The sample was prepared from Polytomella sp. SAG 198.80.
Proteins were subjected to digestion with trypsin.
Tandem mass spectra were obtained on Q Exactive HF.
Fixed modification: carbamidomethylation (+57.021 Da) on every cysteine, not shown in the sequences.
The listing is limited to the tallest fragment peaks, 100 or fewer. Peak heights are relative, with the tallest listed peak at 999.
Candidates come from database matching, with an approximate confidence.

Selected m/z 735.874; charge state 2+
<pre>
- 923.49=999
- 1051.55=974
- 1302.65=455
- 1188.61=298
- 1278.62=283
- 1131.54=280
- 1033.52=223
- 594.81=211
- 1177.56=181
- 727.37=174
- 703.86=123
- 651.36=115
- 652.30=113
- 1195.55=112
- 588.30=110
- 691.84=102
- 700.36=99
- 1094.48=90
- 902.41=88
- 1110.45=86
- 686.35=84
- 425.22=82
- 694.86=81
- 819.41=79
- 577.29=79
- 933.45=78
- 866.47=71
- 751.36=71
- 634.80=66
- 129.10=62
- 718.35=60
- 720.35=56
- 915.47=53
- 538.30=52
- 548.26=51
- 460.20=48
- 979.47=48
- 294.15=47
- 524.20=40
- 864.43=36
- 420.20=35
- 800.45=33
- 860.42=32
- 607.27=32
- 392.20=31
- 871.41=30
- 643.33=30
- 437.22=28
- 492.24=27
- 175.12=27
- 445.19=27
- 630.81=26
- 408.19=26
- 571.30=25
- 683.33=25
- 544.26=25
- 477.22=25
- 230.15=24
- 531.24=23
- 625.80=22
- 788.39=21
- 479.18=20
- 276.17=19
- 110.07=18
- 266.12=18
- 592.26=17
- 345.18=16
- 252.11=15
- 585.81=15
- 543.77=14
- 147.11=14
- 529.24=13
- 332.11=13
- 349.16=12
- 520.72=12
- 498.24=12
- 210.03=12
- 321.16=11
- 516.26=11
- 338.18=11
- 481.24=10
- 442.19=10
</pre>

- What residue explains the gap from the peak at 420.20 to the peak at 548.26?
  The residue mass of glutamine (Q) is 128.06, which matches the gap of 128.06.

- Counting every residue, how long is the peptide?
  13 amino acid residues.

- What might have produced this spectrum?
  APNHQGSQIISYR - confident

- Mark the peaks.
  175.12 y1, 338.18 y2, 425.22 y3, 538.30 y4, 866.47 y7, 923.49 y8, 1051.55 y9, 1188.61 y10, 594.81 y10 2+, 1302.65 y11, 700.36 y12 2+, 420.20 b4, 548.26 b5, 933.45 b9, 321.16 y2-NH3, 408.19 y3-NH3, 643.33 y11-NH3 2+, 691.84 y12-NH3 2+, 531.24 b5-NH3, 1278.62 b12-H2O, 392.20 a4, 727.37 parent-NH3 2+, 252.11 internal NH, 266.12 internal HQ, 349.16 internal PNH, 477.22 internal PNHQ, 110.07 imm. H

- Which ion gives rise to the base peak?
  m/z 923.49 corresponds to y8, i.e. the last 8 residues (GSQIISYR), charge 1+.